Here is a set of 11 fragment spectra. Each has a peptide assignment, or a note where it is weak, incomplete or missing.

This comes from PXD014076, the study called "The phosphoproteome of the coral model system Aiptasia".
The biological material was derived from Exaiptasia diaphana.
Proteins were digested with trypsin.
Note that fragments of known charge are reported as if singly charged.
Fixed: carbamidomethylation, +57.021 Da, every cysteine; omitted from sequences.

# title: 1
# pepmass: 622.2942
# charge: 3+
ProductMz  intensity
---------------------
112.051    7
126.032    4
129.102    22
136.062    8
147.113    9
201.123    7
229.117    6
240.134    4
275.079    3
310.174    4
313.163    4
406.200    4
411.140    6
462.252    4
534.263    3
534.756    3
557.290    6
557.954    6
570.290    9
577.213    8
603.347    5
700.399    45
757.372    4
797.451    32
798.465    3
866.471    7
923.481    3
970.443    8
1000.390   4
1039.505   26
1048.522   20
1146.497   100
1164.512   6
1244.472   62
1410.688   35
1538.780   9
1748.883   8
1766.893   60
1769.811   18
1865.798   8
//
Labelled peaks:
y(1): 147.113
y(6): 603.347
y(7): 700.399
y(8): 797.451
b(2): 229.117
b(7): 757.372
y(1)-H2O: 129.102
y(9)-H3PO4: 866.471
y(10)-H3PO4(2+): 462.252
y(15)-H3PO4: 1410.688
y(16)-H3PO4: 1538.780
b(10)-H3PO4: 970.443
a(2): 201.123
y(8)+i: 798.465
Proposed sequence: VEKPSESSGS[Phospho]PPGTGLQK
P(correct): 95%
Not ruled out: none close
Monoisotopic mass: 1863.8615 Da | Precursor error: -0.4 ppm

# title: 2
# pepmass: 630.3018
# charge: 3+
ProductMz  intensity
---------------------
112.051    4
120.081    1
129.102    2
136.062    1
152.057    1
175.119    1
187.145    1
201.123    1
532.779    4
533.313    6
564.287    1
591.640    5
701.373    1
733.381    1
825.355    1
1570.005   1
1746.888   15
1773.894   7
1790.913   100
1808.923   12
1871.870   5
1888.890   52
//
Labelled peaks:
y(1): 175.119
y(8)(2+): 532.779
b(7): 825.355
p: 1888.890
imm F: 120.081
Proposed sequence: RTS[Phospho]LTADFITEENRR
P(correct): 30%
Not ruled out: RT[Phospho]SLTADFITEENRR, probability 15%; RTSLT[Phospho]ADFITEENRR, probability 15%; other, probability 40%
The site of the modification is ambiguous.

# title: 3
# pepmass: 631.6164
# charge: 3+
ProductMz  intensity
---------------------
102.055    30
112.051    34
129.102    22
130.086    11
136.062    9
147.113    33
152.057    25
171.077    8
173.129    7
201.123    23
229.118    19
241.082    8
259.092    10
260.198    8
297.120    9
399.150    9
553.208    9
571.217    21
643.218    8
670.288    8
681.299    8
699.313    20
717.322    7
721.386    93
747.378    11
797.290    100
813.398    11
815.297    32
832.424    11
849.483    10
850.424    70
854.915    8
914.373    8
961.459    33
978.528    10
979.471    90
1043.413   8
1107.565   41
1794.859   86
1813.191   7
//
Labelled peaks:
y(1): 147.113
y(2): 260.198
y(6): 721.386
y(7): 850.424
y(8): 979.471
b(5): 643.218
b(7): 815.297
b(8): 914.373
b(9): 1043.413
y(1)-H2O: 129.102
y(1)-NH3: 130.086
y(7)-H2O: 832.424
y(8)-H2O: 961.459
b(7)-H3PO4: 717.322
b(7)-H2O: 797.290
b(7)-H2O(2+): 399.150
int. TV-CO: 173.129
int. TV: 201.123
int. VE: 229.118
int. EE-H2O: 241.082
int. EE: 259.092
imm E: 102.055
Proposed sequence: KS[Phospho]TMDATVEEGQEFIK
P(correct): 65%
Not ruled out: KST[Phospho]MDATVEEGQEFIK, probability 25%
The site of the modification is ambiguous.

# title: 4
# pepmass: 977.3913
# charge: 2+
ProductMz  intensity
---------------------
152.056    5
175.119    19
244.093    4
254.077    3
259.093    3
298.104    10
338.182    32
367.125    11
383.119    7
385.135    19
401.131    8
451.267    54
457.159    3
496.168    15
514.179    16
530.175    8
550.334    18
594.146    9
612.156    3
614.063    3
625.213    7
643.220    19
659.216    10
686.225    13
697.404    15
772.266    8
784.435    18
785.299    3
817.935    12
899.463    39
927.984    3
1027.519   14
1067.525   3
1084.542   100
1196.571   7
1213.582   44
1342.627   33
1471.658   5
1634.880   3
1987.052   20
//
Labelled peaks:
y(1): 175.119
y(2): 338.182
y(3): 451.267
y(4): 550.334
y(5): 697.404
y(6): 784.435
y(7): 899.463
y(8): 1027.519
y(9): 1084.542
y(10): 1213.582
y(11): 1342.627
y(12): 1471.658
b(5): 612.156
y(9)-NH3: 1067.525
b(3)-H3PO4: 298.104
b(4)-H3PO4: 385.135
b(5)-H3PO4: 514.179
b(5)-H2O: 594.146
b(6)-H3PO4: 643.220
b(7)-H3PO4: 772.266
int. QD: 244.093
int. EE: 259.093
Proposed sequence: [Acetyl]-ADS[Phospho]SEEEGQDSFVLYR
P(correct): 75%
Not ruled out: [Acetyl]-ADSS[Phospho]EEEGQDSFVLYR, probability 20%
The site of the modification is ambiguous.

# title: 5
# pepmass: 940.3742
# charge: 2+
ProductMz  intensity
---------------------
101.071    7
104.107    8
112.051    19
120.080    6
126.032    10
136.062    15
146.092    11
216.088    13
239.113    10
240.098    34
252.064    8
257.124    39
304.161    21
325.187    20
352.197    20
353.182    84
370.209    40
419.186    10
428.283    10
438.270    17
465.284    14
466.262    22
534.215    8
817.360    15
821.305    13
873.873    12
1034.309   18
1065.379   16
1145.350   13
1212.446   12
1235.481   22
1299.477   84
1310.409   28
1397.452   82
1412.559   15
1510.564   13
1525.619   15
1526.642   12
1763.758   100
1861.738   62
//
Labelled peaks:
y(2): 304.161
y(3): 419.186
y(4): 534.215
y(8): 1034.309
y(10): 1310.409
y(11): 1397.452
b(2): 257.124
b(3): 370.209
y(7)-H3PO4: 821.305
y(9)-H3PO4: 1065.379
y(9)-H2O: 1145.350
y(10)-H3PO4: 1212.446
y(11)-H3PO4: 1299.477
y(12)-H3PO4: 1412.559
b(2)-H2O: 239.113
b(2)-NH3: 240.098
b(3)-H2O: 352.197
b(3)-NH3: 353.182
b(4)-H2O: 465.284
b(4)-NH3: 466.262
a(1): 101.071
imm F: 120.080
Proposed sequence: QQLISFEDAM[Oxidation]S[Phospho]DDER
P(correct): 99%
Not ruled out: none close
Monoisotopic mass: 1878.7343 Da | Precursor error: -0.2 ppm | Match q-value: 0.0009

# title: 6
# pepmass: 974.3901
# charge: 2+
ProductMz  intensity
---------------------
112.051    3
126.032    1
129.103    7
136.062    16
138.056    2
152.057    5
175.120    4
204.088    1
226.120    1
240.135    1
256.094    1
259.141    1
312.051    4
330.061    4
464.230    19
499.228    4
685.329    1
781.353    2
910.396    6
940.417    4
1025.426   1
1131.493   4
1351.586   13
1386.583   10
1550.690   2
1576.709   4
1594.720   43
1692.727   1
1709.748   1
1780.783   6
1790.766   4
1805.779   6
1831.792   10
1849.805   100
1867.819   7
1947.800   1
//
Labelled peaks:
y(1): 175.120
y(4): 464.230
y(7): 781.353
y(8): 910.396
y(9): 1025.426
y(12): 1351.586
y(14): 1594.720
y(15): 1709.748
y(16): 1780.783
y(2)-NH3: 259.141
y(14)-H2O: 1576.709
y(15)-NH3: 1692.727
b(3)-H3PO4: 256.094
b(5)-H3PO4: 499.228
b(9)-H3PO4: 940.417
b(13)-H3PO4: 1386.583
p: 1947.800
int. PQ: 226.120
Proposed sequence: S[Phospho]ADSRPQTDETTDGMTR
P(correct): 98%
Not ruled out: none close
Monoisotopic mass: 1946.7677 Da | Precursor error: -1.1 ppm | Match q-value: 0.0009

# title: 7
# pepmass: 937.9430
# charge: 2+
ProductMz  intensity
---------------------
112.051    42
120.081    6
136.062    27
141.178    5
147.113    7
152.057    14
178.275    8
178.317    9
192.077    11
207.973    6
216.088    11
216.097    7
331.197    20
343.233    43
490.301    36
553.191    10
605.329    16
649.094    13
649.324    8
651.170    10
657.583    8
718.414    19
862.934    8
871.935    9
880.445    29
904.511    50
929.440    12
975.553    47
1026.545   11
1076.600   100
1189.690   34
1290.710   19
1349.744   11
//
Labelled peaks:
y(1): 147.113
y(3): 343.233
y(4): 490.301
y(5): 605.329
y(6): 718.414
y(8): 904.511
y(9): 975.553
y(10): 1076.600
y(11): 1189.690
y(12): 1290.710
b(2): 216.097
p-NH3(2+): 929.440
imm F: 120.081
Proposed sequence: QSS[Phospho]SDTLTASVLDFPVK
P(correct): 50%
Not ruled out: QSSS[Phospho]DTLTASVLDFPVK, probability 35%; QS[Phospho]SSDTLTASVLDFPVK, probability 10%
The site of the modification is ambiguous.

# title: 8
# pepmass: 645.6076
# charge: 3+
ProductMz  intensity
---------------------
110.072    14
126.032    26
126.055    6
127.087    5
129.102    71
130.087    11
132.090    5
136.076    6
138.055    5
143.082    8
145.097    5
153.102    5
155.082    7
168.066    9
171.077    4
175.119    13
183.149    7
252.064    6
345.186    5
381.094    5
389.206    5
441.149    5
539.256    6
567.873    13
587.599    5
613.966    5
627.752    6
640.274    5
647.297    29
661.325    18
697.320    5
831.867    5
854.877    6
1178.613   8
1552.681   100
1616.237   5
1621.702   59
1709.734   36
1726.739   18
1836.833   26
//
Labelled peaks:
y(1): 175.119
y(7): 661.325
y(10)(2+): 539.256
y(12)(2+): 647.297
y(14): 1552.681
y(15)-H3PO4: 1621.702
y(16)-H3PO4(2+): 854.877
b(3)-H3PO4(2+): 143.082
b(16)-H3PO4(2+): 831.867
Proposed sequence: KSS[Phospho]CVSEMERPSSSAGR
P(correct): 45%
Not ruled out: KS[Phospho]SCVSEMERPSSSAGR, probability 45%
The site of the modification is ambiguous.

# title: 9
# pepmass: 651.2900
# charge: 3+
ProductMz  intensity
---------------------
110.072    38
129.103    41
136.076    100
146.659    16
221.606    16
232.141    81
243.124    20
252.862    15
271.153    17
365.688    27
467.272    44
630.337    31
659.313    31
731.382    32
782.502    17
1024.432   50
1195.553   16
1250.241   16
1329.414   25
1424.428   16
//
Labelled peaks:
y(2): 232.141
b(2): 271.153
b(2)(2+): 136.076
b(4): 467.272
b(5): 630.337
b(6): 731.382
b(10): 1195.553
y(6)-H3PO4: 659.313
y(9)-H3PO4: 1024.432
Proposed sequence: NRPVYTVDSYDS[Phospho]KDGR
P(correct): 75%
Not ruled out: NRPVYTVDS[Phospho]YDSKDGR, probability 15%
The site of the modification is ambiguous.

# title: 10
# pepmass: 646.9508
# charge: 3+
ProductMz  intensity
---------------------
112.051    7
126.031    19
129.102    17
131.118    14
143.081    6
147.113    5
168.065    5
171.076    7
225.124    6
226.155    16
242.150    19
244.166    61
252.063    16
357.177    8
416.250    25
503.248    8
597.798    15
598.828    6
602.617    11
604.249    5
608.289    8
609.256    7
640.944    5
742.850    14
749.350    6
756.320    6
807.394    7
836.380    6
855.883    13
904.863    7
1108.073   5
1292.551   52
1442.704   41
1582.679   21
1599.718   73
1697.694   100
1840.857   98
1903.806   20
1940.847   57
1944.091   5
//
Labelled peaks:
y(1): 147.113
y(2): 244.166
y(4): 416.250
y(7): 749.350
y(8): 836.380
y(13)(2+): 756.320
y(14): 1582.679
y(15): 1697.694
y(16)(3+): 609.256
b(2): 242.150
b(3): 357.177
y(1)-H2O: 129.102
y(2)-H2O: 226.155
y(14)-H3PO4(2+): 742.850
y(15)-H3PO4: 1599.718
y(16)-NH3(2+): 904.863
b(2)-NH3: 225.124
b(9)-H3PO4(2+): 503.248
p-H2O(3+): 640.944
Proposed sequence: LQDAHRSS[Phospho]QSSMDTAPK
P(correct): 50%
Not ruled out: LQDAHRS[Phospho]SQSSMDTAPK, probability 45%
The site of the modification is ambiguous.

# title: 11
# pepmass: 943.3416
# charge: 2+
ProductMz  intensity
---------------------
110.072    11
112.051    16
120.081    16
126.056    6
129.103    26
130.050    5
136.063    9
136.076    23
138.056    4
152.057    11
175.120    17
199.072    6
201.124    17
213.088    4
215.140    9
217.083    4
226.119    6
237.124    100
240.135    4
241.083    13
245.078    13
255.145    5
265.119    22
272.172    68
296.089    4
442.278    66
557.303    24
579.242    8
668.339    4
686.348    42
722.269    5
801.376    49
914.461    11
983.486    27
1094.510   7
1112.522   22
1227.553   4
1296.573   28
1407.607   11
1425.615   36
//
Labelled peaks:
y(1): 175.120
y(2): 272.172
y(4): 442.278
y(5): 557.303
y(6): 686.348
y(7): 801.376
y(8): 914.461
b(2): 265.119
y(2)-NH3: 255.145
y(6)-H2O: 668.339
y(9)-H3PO4: 983.486
y(10)-H3PO4: 1112.522
y(11)-H3PO4: 1227.553
a(2): 237.124
int. DE-CO: 217.083
int. DE: 245.078
imm Y: 136.076
Proposed sequence: TYES[Phospho]DES[Phospho]LDEDGLPR
P(correct): 95%
Not ruled out: none close
Monoisotopic mass: 1884.6704 Da | Precursor error: -0.9 ppm | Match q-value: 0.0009